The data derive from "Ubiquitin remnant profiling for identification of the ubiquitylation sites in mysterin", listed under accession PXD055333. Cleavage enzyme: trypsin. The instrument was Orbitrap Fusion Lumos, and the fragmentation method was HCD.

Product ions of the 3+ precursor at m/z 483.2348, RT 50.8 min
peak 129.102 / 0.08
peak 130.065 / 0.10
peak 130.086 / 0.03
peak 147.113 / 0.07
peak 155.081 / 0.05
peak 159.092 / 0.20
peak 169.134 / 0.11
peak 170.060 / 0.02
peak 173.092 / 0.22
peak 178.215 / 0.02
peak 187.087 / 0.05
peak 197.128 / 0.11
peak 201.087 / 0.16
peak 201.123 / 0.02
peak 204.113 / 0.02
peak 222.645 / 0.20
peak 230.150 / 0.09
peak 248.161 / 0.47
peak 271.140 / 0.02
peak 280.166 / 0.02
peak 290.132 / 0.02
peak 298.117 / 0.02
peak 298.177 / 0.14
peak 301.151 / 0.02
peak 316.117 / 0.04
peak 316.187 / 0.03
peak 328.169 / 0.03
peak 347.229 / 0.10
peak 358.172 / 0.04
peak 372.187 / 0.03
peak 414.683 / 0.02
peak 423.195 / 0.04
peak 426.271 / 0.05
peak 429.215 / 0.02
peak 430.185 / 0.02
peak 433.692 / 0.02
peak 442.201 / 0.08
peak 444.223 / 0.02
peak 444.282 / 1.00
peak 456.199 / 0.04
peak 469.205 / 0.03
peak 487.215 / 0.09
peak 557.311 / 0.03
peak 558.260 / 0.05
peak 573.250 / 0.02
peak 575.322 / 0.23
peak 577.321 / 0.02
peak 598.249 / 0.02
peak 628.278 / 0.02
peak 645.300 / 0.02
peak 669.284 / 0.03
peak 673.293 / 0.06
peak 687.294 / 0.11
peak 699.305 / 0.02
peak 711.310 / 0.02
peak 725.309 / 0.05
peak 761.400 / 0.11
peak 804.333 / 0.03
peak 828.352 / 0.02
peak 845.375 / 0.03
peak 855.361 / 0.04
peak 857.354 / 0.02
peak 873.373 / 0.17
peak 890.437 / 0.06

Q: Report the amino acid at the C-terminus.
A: Lysine (K).

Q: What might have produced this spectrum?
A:
- AEDK[GG]EWMPVTK | very high

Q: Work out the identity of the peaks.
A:
- 147.113: y1
- 248.161: y2
- 347.229: y3
- 444.282: y4
- 222.645: y4(2+)
- 575.322: y5
- 761.400: y6
- 890.437: y7
- 201.087: b2
- 316.117: b3
- 687.294: b5
- 873.373: b6
- 129.102: y1-18
- 130.086: y1-17
- 230.150: y2-18
- 426.271: y4-18
- 557.311: y5-18
- 669.284: b5-18
- 855.361: b6-18
- 173.092: a2
- 845.375: a6
- 169.134: int. PV-28
- 197.128: int. PV
- 201.123: int. VT
- 280.166: int. PVT-18
- 298.177: int. PVT
- 328.169: int. MPV
- 358.172: int. DK[GG]
- 372.187: int. K[GG]E
- 429.215: int. MPVT
- 469.205: int. EDK[GG]-18
- 487.215: int. EDK[GG]
- 673.293: int. DK[GG]EW
- 159.092: immonium W